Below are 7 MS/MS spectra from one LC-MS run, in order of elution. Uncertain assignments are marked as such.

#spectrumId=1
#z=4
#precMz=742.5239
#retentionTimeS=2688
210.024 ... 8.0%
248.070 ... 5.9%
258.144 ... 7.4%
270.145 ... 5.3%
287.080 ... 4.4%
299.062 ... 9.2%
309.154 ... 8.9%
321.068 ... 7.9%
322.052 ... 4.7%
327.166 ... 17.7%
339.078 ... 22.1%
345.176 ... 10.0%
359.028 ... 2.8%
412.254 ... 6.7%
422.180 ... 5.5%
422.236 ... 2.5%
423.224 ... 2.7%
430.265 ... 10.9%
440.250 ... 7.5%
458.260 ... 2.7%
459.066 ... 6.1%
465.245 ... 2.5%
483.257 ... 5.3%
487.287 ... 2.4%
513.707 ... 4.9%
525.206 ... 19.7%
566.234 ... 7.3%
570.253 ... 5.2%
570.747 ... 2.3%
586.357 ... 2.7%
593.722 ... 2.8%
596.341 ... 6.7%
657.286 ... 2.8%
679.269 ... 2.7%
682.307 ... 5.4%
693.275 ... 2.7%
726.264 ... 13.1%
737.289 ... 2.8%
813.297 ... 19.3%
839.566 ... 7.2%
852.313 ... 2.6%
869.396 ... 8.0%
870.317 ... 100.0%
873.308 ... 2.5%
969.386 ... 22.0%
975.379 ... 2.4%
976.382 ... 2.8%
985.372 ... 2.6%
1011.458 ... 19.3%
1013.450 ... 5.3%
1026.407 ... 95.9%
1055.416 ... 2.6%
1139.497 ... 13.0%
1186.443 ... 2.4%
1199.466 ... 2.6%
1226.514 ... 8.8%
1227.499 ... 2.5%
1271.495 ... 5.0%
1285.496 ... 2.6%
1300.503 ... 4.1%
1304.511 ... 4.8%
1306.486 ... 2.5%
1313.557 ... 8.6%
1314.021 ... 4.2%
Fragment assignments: y2 at 339.078; b5 at 682.307; b8 at 1026.407; b8^2 at 513.707; b9 at 1186.443; b9^2 at 593.722; b10 at 1285.496; b12^2 at 737.289; b15^2 at 975.379; y2-18 at 321.068; b22-18^2 at 1304.511
Peptide: TTC[+57.0215]YRPSC[+57.0215]C[+57.0215]VSTC[+57.0215]C[+57.0215]RPTC[+57.0215]SSGSC[+57.0215]C[+57.0215] at M+3, probability 85%
Theoretical neutral mass: 2963.0676 Da | Backbone bonds with an ion: 7 of 23 | Species: Homo sapiens

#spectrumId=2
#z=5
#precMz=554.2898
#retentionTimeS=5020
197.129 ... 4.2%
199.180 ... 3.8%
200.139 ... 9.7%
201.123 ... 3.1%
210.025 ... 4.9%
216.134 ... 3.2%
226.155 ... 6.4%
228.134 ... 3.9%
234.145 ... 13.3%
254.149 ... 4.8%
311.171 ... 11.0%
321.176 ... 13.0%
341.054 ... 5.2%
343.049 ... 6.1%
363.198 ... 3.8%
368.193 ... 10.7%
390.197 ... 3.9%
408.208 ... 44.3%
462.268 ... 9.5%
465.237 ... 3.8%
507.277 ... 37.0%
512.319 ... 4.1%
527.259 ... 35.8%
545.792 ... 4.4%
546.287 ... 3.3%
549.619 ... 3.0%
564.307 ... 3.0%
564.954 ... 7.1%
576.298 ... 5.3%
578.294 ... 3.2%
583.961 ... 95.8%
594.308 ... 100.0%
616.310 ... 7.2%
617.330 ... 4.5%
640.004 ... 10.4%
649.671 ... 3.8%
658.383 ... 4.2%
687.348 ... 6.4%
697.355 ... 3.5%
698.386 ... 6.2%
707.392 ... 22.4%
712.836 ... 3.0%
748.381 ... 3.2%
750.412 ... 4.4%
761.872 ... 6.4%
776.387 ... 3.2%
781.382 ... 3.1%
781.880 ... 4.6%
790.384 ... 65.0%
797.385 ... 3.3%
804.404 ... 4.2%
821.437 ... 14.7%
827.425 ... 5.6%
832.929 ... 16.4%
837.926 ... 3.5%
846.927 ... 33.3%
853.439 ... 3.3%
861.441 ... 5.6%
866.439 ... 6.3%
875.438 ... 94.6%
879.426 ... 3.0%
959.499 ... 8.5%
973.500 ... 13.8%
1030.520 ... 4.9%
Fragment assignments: y2 at 234.145; y3 at 321.176; y4 at 408.208; y5 at 507.277; y6 at 594.308; y7 at 707.392; y8 at 821.437; b4 at 512.319; b6 at 698.386; b7 at 827.425; b11^2 at 697.355; b11^3 at 465.237; b12^2 at 761.872; b13^2 at 790.384; b13^3 at 527.259; b14^2 at 846.927; b14^3 at 564.954; b15^2 at 875.438; b15^3 at 583.961; b16^3 at 616.310; b17^2 at 973.500; b18^2 at 1030.520; b18^3 at 687.348; y2-18 at 216.134; y4-18 at 390.197; y6-18 at 576.298; y8-17 at 804.404; b13-18^2 at 781.382; b14-18^2 at 837.926; b15-18^2 at 866.439; internal PV at 197.129; internal NI-28 at 200.139; internal IS at 201.123; internal NI at 228.134; internal GPV at 254.149; internal PVN at 311.171; internal GPVN at 368.193; b13-18^2 isotope at 781.880
Peptide: RLLEGEEHRLC[+57.0215]EGIGPVNISVSSSK at M+1, probability 99%
Theoretical neutral mass: 2765.4130 Da | Backbone bonds with an ion: 16 of 24 | Species: Homo sapiens

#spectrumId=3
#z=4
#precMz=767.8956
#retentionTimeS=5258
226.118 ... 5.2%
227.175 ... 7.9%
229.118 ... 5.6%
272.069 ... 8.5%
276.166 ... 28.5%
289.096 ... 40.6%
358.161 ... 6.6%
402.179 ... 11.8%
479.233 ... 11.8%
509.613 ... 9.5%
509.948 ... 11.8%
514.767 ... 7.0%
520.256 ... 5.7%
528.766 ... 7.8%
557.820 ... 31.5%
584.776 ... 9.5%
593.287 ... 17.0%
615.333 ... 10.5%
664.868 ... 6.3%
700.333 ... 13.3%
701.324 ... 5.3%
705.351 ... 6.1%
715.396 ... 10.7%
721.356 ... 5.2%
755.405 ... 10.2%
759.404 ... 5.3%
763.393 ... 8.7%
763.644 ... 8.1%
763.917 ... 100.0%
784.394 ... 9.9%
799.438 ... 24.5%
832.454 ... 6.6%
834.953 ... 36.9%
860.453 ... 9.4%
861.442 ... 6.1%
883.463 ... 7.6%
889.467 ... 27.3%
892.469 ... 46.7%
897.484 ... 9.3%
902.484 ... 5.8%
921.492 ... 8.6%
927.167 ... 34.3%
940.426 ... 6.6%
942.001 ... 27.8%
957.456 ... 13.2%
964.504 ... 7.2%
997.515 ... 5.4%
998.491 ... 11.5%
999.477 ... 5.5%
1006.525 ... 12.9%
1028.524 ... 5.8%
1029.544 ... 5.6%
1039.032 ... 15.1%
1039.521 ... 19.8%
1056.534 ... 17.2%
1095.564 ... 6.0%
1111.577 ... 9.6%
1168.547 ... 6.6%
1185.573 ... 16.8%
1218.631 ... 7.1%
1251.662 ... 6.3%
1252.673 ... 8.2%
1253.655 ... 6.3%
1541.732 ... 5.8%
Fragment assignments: y2 at 276.166; y9^2 at 557.820; y10^2 at 615.333; y11^2 at 664.868; y12^2 at 715.396; y13^2 at 763.917; y13^3 at 509.613; y14^2 at 799.438; y15^2 at 834.953; y16^2 at 892.469; y17^2 at 942.001; y18^2 at 1006.525; y24^3 at 889.467; y25^3 at 927.167; b2 at 289.096; b3 at 402.179; b8 at 957.456; b8^2 at 479.233; b9 at 1056.534; b9^2 at 528.766; b10 at 1185.573; b10^2 at 593.287; b12^2 at 700.333; b14 at 1541.732; b22^2 at 1218.631; y13-17^2 at 755.405; y16-18^2 at 883.463; y18-18^2 at 997.515; b2-17 at 272.069; b8-17 at 940.426; b9-17^2 at 520.256; b10-17 at 1168.547; b10-17^2 at 584.776; a9 at 1028.524; precursor-17^4 at 763.393; internal VE at 229.118; y13^3 isotope at 509.948; precursor-17^4 isotope at 763.644
Peptide: C[+57.0215]QLGDRLNVEVDAAPTVDLNRVLNETR at M+1, probability 99%
Theoretical neutral mass: 3066.5516 Da | Backbone bonds with an ion: 15 of 26 | Species: Homo sapiens

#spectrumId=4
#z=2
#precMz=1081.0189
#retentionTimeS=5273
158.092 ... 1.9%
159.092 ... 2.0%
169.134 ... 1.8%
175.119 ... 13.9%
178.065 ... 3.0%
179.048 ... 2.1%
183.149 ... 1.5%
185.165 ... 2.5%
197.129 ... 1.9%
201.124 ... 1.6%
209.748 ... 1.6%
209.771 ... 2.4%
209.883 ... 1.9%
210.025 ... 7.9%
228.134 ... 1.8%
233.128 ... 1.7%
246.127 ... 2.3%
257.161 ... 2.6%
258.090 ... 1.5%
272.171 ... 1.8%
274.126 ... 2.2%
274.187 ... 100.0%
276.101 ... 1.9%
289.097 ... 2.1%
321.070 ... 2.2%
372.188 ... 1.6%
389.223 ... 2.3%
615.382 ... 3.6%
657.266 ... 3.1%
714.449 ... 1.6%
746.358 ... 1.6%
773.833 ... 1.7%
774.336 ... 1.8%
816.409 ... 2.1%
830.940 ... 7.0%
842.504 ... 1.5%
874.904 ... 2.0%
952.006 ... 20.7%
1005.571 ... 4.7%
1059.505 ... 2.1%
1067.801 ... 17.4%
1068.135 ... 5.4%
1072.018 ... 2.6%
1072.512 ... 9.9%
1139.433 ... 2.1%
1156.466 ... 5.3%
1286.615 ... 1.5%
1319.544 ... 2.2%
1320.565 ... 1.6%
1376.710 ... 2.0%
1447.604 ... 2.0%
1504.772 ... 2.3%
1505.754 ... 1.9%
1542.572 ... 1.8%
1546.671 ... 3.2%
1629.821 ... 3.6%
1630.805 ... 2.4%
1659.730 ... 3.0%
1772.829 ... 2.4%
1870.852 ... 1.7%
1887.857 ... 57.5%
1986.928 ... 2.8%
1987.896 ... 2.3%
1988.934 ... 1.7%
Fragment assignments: y1 at 175.119; y2 at 274.187; y5 at 615.382; y6 at 714.449; y7 at 842.504; y8 at 1005.571; y11 at 1376.710; y12 at 1504.772; y13^2 at 830.940; y15^2 at 952.006; b5 at 657.266; b9 at 1156.466; b10 at 1319.544; b11 at 1447.604; b12 at 1546.671; b12^2 at 773.833; b13 at 1659.730; b14 at 1772.829; b15 at 1887.857; b16 at 1986.928; y1-17 at 158.092; y2-17 at 257.161; y3-17 at 372.188; b9-17 at 1139.433; precursor-18^2 at 1072.018; precursor-17^2 at 1072.512; internal QV at 228.134; b12^2 isotope at 774.336
Peptide: C[+39.9949]DLERQNQEYQVLLDVR, probability 75%

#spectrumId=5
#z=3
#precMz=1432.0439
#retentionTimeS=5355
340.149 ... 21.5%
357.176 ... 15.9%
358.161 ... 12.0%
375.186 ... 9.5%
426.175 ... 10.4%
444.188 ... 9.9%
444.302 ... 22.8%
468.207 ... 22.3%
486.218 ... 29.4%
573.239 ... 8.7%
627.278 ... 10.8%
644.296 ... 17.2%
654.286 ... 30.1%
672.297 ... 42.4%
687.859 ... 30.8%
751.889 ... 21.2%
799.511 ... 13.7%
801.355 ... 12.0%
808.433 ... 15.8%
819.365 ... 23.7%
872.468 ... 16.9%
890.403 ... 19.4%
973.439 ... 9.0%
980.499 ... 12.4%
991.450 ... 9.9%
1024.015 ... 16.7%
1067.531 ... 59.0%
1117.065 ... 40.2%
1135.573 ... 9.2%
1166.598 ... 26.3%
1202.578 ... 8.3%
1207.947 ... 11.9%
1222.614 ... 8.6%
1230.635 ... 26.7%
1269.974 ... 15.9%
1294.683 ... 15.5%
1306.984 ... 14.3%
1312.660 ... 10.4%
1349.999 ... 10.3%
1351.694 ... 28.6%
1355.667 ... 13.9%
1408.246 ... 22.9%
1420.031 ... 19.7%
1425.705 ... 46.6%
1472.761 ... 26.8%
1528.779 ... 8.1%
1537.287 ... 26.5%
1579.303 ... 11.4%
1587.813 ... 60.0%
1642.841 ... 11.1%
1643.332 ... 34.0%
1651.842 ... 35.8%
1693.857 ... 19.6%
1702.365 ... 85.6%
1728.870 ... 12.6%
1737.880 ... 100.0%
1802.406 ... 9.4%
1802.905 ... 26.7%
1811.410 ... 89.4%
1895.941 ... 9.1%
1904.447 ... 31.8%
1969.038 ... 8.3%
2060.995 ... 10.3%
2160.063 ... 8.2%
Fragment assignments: y3 at 444.302; y6 at 799.511; y11^2 at 687.859; y12^2 at 751.889; y13^2 at 808.433; y14^2 at 872.468; y16^2 at 980.499; y17^2 at 1024.015; y18^2 at 1067.531; y19^2 at 1117.065; y20^2 at 1166.598; y21^2 at 1230.635; y22^2 at 1294.683; y23^2 at 1351.694; y24^2 at 1408.246; y25^2 at 1472.761; y26^2 at 1537.287; y27^2 at 1587.813; y28^2 at 1651.842; y29^2 at 1702.365; y30^2 at 1737.880; y31^2 at 1811.410; y32^2 at 1904.447; y33^3 at 1312.660; y34^3 at 1355.667; b3 at 358.161; b4 at 486.218; b5 at 672.297; b6 at 819.365; b7 at 890.403; b8 at 991.450; b17 at 2060.995; b18 at 2160.063; y26-17^2 at 1528.779; y27-17^2 at 1579.303; y28-18^2 at 1642.841; y28-17^2 at 1643.332; y29-17^2 at 1693.857; y30-18^2 at 1728.870; y31-18^2 at 1802.406; y31-17^2 at 1802.905; y32-17^2 at 1895.941; b3-18 at 340.149; b4-18 at 468.207; b5-18 at 654.286; b6-18 at 801.355; b8-18 at 973.439; b21-17^2 at 1202.578; precursor-18^3 at 1425.705; internal VEQ at 357.176; internal EQW-18 at 426.175; internal EQW at 444.188
Peptide: EVEQWFATQTEELNKQVVSSSEQLQSC[+57.0215]QAEIIELRR at M+1, probability 99%
Theoretical neutral mass: 4292.1019 Da | Backbone bonds with an ion: 25 of 35 | Species: Homo sapiens

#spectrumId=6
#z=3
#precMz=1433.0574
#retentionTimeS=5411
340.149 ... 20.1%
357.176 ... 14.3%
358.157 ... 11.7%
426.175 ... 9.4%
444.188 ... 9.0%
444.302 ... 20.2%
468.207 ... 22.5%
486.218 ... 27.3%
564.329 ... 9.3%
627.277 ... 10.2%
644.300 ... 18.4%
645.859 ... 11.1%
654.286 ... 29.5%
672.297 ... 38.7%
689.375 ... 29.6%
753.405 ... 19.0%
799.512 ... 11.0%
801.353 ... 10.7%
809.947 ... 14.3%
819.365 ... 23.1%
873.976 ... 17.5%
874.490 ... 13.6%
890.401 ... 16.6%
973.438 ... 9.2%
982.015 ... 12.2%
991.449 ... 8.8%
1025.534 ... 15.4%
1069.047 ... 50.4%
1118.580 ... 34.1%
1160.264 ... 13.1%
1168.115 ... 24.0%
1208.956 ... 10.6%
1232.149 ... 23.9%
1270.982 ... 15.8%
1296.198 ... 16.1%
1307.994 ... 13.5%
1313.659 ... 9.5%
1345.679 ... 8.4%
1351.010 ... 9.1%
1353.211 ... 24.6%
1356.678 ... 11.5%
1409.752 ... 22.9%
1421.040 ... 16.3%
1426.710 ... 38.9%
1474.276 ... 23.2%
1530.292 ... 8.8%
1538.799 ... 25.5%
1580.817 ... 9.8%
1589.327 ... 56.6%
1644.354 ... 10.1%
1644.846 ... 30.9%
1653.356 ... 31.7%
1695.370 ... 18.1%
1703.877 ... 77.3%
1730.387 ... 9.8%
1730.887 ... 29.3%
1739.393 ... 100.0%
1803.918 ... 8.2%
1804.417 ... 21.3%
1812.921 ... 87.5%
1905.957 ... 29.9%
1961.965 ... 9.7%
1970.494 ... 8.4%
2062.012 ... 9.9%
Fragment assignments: y3 at 444.302; y6 at 799.512; y9^2 at 564.329; y10^2 at 645.859; y11^2 at 689.375; y12^2 at 753.405; y13^2 at 809.947; y14^2 at 873.976; y16^2 at 982.015; y17^2 at 1025.534; y18^2 at 1069.047; y19^2 at 1118.580; y20^2 at 1168.115; y21^2 at 1232.149; y22^2 at 1296.198; y23^2 at 1353.211; y24^2 at 1409.752; y25^2 at 1474.276; y26^2 at 1538.799; y27^2 at 1589.327; y28^2 at 1653.356; y29^2 at 1703.877; y30^2 at 1739.393; y31^2 at 1812.921; y32^2 at 1905.957; y33^3 at 1313.659; y34^3 at 1356.678; b3 at 358.157; b4 at 486.218; b5 at 672.297; b6 at 819.365; b7 at 890.401; b8 at 991.449; y26-17^2 at 1530.292; y27-17^2 at 1580.817; y28-18^2 at 1644.354; y28-17^2 at 1644.846; y29-17^2 at 1695.370; y30-18^2 at 1730.387; y30-17^2 at 1730.887; y31-18^2 at 1803.918; y31-17^2 at 1804.417; b3-18 at 340.149; b4-18 at 468.207; b5-18 at 654.286; b6-18 at 801.353; b8-18 at 973.438; a5 at 644.300; precursor-18^3 at 1426.710; internal VEQ at 357.176; internal EQW-18 at 426.175; internal EQW at 444.188
Peptide: EVEQWFATQTEELNKQVVSSSEQLQSYQAEIIELRR at M+1, probability 99%
Theoretical neutral mass: 4295.1346 Da | Backbone bonds with an ion: 27 of 35

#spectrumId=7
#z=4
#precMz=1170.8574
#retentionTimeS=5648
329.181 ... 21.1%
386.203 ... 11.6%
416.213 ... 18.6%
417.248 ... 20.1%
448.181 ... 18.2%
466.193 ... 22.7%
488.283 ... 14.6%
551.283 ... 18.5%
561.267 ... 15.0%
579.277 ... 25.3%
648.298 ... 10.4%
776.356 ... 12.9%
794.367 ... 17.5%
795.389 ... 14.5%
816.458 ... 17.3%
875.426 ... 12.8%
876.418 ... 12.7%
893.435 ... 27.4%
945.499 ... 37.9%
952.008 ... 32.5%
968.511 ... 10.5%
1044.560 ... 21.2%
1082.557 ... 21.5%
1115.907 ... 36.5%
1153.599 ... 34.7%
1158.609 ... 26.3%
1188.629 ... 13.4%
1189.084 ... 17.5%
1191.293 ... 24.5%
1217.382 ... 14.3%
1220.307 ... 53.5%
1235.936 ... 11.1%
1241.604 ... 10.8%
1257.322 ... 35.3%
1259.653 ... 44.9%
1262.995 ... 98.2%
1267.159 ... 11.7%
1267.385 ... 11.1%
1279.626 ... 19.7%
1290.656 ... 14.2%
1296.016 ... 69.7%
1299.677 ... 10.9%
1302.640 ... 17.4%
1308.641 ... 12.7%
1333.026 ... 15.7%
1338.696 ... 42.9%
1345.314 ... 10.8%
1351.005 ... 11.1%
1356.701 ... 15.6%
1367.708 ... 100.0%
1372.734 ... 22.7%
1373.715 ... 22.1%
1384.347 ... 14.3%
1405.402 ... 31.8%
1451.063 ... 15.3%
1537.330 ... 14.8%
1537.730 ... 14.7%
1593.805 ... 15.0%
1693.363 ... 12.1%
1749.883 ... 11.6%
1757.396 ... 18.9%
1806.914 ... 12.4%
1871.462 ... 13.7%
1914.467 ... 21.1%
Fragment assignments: y15^2 at 952.008; y28^3 at 1115.907; y29^3 at 1153.599; y30^3 at 1191.293; y31^3 at 1220.307; y32^3 at 1262.995; y33^3 at 1296.016; y34^3 at 1338.696; y35^3 at 1367.708; y36^3 at 1405.402; b4 at 466.193; b5 at 579.277; b7 at 794.367; b8 at 893.435; b4-18 at 448.181; b5-18 at 561.267; b6-18 at 648.298; b7-18 at 776.356; b8-18 at 875.426; b8-17 at 876.418; a5 at 551.283; internal SQL at 329.181; internal SSQL at 416.213
Peptide: YSSQLSQVQSLITNVESQLAEIRSDLERQNQEYQVLLDVR at M+1, probability 85%
Theoretical neutral mass: 4678.3838 Da | Backbone bonds with an ion: 10 of 39

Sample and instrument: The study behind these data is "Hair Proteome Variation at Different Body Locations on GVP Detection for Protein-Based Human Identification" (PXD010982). The sample was obtained from Homo sapiens. Single hairs solubilised by ultrasonication in DTT/ammonium bicarbonate/sodium dodecanoate, alkylated, detergent removed by ethyl acetate extraction, spin-filter concentrated, trypsin digested; nano-LC C18 107-min gradient, Q Exactive Plus, positive mode, data-dependent top-10 HCD. Experimental condition: material: hair. For digestion, trypsin was used. Fragmentation: HCD.